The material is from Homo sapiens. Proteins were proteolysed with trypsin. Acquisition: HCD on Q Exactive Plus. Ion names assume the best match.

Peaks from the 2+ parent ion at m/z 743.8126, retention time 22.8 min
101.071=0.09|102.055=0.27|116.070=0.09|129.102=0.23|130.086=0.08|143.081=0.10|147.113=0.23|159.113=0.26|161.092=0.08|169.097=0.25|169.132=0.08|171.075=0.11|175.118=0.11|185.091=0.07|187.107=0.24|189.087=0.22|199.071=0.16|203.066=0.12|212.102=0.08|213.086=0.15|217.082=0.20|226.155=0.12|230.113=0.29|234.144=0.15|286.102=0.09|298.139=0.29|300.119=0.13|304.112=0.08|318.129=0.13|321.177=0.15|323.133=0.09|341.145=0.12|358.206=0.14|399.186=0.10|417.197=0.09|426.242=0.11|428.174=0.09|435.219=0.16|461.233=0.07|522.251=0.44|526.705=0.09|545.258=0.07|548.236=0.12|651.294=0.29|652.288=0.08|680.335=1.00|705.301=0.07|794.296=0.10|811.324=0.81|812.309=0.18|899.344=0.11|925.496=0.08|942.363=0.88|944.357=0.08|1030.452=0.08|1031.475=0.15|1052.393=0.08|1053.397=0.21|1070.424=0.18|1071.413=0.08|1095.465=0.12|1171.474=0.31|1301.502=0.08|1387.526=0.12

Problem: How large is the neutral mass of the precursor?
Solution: A neutral mass of 1485.611 Da follows from (m/z − 1.00728) × 2.

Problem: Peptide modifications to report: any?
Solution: Yes; carbamidomethylation on C7.

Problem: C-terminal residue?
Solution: K, lysine.

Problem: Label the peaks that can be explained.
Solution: imm. Q 101.071, imm. E 102.055, y1-18 129.102, y1-17 130.086, y1 147.113, a2 159.113, b2-18 169.097, b2 187.107, SE-28 internal 189.087, SE-18 internal 199.071, TQ-18 internal 212.102, SE internal 217.082, TQ internal 230.113, y2 234.144, b3-18 298.139, SET-18 internal 300.119, SET internal 318.129, y3 321.177, b4-18 399.186, b4 417.197, y4 435.219, y5 522.251, y9-18^2+ 526.705, b5 545.258, y6 651.294, y7-17 794.296, y7 811.324, y8 942.363, b9 1052.393, y9-17 1053.397, y9 1070.424, y10 1171.474

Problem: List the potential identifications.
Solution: VSETQMC[Carbamidomethyl]ESNSSK
Certainty: high

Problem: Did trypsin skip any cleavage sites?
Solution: No missed cleavages.

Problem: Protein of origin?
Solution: G patch domain-containing protein 8 (GPATCH8, Q9UKJ3), residues 502 to 514.

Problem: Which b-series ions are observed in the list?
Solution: b2, b4, b5 and b9.